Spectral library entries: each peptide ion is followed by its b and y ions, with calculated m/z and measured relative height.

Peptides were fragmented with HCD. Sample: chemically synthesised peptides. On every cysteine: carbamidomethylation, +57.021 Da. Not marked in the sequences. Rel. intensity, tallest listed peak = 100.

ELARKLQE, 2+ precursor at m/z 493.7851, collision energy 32
148.060 26 y1
243.134 16 b2
276.119 24 y2
299.687 75 b5^2
314.171 14 b3
356.229 21 b6^2
372.722 13 y6^2
389.203 36 y3
420.259 52 b7^2
429.264 98 y7^2
470.272 100 b4
517.298 65 y4
598.367 50 b5
673.399 18 y5
711.451 47 b6
744.436 100 y6
839.510 14 b7
857.520 31 y7

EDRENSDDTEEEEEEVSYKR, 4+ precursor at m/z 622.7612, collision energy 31
175.119 24 y1
245.077 2 b2
277.158 11 y4^2
303.214 13 y2
326.692 12 y5^2
366.151 4 b6^2
391.214 9 y6^2
401.178 7 b3
423.665 5 b7^2
455.735 17 y7^2
466.277 22 y3
481.178 9 b8^2
509.898 2 y12^3
520.256 29 y8^2
530.221 7 b4
531.702 15 b9^2
553.309 100 y4
584.778 44 y9^2
596.223 2 b10^2
644.263 27 b5
649.299 86 y10^2
652.378 48 y5
660.745 2 b11^2
713.820 61 y11^2
731.295 15 b6
764.344 40 y12^2
781.420 42 y6
786.998 2 y19^3
821.858 34 y13^2
846.322 33 b7
879.371 16 y14^2
910.463 34 y7
922.887 3 y15^2
961.349 43 b8
1039.505 28 y8
1062.397 16 b9
1168.548 17 y9
1191.440 6 b10
1297.591 10 y10
1320.482 2 b11

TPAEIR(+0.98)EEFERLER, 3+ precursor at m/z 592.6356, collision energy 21
175.119 7 y1
199.108 32 b2
270.145 15 b3
399.187 18 b4
425.233 5 y6^2
489.754 7 y7^2
512.271 18 b5
554.275 18 y8^2
632.818 27 y9^2
689.360 45 y10^2
753.881 37 y11^2
789.400 100 y12^2
798.399 2 b7
801.394 8 b13^2
837.926 13 y13^2

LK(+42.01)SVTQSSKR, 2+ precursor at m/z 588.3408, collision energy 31
175.119 6 y1
284.197 34 b2
371.229 9 b3
390.246 2 y3
446.746 5 y8^2
477.278 6 y4
531.799 26 y9^2
605.337 8 y5
706.384 25 y6
805.453 15 y7
892.485 100 y8
1062.590 4 y9

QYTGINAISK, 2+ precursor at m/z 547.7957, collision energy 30
147.113 28 y1
234.145 67 y2
292.129 14 b2
347.229 18 y3
393.177 6 b3
402.235 17 y8^2
483.766 2 y9^2
532.309 78 y5
645.393 23 y6
702.414 82 y7
803.462 100 y8
966.525 10 y9